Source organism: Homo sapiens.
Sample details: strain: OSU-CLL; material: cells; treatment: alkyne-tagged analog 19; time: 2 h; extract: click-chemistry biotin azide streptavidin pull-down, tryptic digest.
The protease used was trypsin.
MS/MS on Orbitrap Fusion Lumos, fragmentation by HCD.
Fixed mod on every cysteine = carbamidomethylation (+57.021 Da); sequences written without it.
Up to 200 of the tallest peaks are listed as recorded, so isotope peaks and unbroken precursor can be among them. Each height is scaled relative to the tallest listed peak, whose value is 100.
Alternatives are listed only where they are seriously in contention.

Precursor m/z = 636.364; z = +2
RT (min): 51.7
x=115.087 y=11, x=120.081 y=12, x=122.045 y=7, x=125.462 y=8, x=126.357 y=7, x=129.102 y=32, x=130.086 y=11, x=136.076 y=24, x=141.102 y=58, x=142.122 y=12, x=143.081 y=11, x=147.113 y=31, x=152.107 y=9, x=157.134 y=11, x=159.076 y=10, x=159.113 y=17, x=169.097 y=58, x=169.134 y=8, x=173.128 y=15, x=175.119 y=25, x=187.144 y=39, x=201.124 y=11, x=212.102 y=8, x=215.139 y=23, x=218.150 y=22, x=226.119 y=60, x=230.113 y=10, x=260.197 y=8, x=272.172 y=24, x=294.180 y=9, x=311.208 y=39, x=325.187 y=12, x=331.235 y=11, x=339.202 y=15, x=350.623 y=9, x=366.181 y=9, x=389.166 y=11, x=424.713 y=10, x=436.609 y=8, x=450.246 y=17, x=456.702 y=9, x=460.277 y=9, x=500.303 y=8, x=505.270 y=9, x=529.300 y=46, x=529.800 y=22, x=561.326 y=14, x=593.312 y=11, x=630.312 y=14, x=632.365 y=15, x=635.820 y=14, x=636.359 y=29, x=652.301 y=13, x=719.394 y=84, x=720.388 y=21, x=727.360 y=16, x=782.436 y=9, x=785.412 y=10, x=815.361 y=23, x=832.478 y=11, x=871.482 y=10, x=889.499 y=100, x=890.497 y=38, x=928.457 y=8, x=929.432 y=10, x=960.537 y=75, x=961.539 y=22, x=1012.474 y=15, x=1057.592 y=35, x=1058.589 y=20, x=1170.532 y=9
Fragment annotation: 129.102 -> y1-H2O, 130.086 -> y1-NH3, 141.102 -> int(PA-CO), 147.113 -> y1, 159.076 -> int(SA), 169.097 -> int(PA), 187.144 -> a2, 201.124 -> y2-NH3, 215.139 -> b2, 218.150 -> y2, 226.119 -> int(PAG), 294.180 -> b3-H2O, 331.235 -> y3, 339.202 -> int(PAGI), 389.166 -> int(SATE), 460.277 -> y4, 529.300 -> y11^2, 529.800 -> y11^2 isotope, 561.326 -> y5, 632.365 -> y6, 719.394 -> y7, 832.478 -> y8, 871.482 -> y9-H2O, 889.499 -> y9, 890.497 -> y9 isotope, 960.537 -> y10, 961.539 -> y10 isotope, 1057.592 -> y11, 1058.589 -> y11 isotope
Top candidate: LTPAGISATEIAK
Posterior probability: 99%
Monoisotopic mass: 1270.7133 Da
Protein: PR domain zinc finger protein 2 (PRDM2, Q13029)
Protein positions: 701-713